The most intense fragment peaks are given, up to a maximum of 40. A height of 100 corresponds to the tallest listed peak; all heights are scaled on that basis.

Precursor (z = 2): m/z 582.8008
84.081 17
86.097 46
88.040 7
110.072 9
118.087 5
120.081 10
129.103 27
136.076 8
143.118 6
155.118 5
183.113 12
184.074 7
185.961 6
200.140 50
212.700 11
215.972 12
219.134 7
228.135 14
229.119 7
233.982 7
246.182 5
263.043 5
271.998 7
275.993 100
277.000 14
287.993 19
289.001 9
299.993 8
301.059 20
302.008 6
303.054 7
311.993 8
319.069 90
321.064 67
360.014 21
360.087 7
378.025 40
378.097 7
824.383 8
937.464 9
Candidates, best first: {"NLLDDSNFKV": 0.90}
PTMs: none | Precursor mass error: +4.1 ppm | Explained intensity: 23% | Source protein: TOG array regulator of axonemal microtubules protein 1 (TOGARAM1, Q9Y4F4) | Location: 401-410 | Organism: Homo sapiens | Order not shown by the fragments: N1-L2, D4-F8
Matched peaks:
200.140,a2+
86.097,imm(L/I)
84.081,imm(K-NH3)
228.135,b2+
120.081,imm(F)
937.464,y8+
824.383,y7+
88.040,imm(D)
246.182,y2+
118.087,y1+

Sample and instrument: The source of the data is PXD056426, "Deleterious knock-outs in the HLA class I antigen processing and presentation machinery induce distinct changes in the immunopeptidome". Taxon: Homo sapiens. The sample: strain: HAP1; material: cultured cells; extract: HLA class I immunopeptides (W6/32 immunoprecipitation). Which protease was used? None; the peptides were measured undigested. The measurements used Q Exactive HF as the mass spectrometer and HCD for fragmentation.